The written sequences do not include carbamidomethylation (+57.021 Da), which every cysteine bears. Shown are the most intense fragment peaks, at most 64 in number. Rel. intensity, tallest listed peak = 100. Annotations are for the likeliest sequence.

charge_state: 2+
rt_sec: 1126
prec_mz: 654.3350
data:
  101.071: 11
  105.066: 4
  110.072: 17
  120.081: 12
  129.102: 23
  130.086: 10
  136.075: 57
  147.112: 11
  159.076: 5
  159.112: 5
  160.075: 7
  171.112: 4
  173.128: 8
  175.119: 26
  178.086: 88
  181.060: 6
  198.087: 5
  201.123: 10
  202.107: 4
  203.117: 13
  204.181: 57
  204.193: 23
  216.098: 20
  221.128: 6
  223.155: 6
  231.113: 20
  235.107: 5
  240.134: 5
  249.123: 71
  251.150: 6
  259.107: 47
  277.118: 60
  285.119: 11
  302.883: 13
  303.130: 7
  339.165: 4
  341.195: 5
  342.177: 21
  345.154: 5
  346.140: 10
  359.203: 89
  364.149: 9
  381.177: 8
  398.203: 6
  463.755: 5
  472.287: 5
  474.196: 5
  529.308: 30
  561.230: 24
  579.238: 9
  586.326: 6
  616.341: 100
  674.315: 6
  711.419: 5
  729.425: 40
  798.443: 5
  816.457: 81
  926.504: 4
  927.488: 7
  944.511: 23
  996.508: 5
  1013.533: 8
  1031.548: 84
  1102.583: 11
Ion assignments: 175.12 (y(1)); 359.20 (y(3)); 472.29 (y(4)); 529.31 (y(5)); 616.34 (y(6)); 729.43 (y(7)); 816.46 (y(8)); 944.51 (y(9)); 1031.55 (y(10)); 1102.58 (y(11)); 277.12 (b(2)); 364.15 (b(3)); 579.24 (b(5)); 341.20 (y(3)-H2O); 342.18 (y(3)-NH3); 711.42 (y(7)-H2O); 798.44 (y(8)-H2O); 926.50 (y(9)-H2O); 927.49 (y(9)-NH3); 463.76 (y(9)-H2O 2+); 1013.53 (y(10)-H2O); 259.11 (b(2)-H2O); 346.14 (b(3)-H2O); 474.20 (b(4)-H2O); 561.23 (b(5)-H2O); 674.32 (b(6)-H2O); 178.09 (a(1)); 249.12 (a(2)); 159.08 (AS internal); 171.11 (GI internal); 173.13 (SI-CO internal); 198.09 (SQ-H2O internal); 201.12 (SI internal); 216.10 (SQ internal); 285.12 (SQS-H2O internal); 303.13 (SQS internal); 101.07 (immonium Q); 136.08 (immonium Y)
Proposed peptides:
1. (+42.01)-YASQSISGIPSR (prob. 0.85)
Modifications: acetylation on the N-terminus; Matched intensity: 78%; Cleavages seen: 10 of 11; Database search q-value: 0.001; Measured neutral mass: 1306.655 Da; Order taken from the database: P10-S11

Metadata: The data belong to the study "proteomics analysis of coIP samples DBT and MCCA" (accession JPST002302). Sample organism: Mus musculus. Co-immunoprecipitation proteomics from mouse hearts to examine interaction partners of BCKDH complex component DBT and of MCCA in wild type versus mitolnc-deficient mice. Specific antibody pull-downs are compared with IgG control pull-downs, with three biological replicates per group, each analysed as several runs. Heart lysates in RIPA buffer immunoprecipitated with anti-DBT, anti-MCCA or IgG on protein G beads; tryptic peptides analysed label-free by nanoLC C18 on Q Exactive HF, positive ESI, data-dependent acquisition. Sample conditions: treatment: IgG control pull-down. Proteolysis was carried out with trypsin. The data were collected using HCD fragmentation.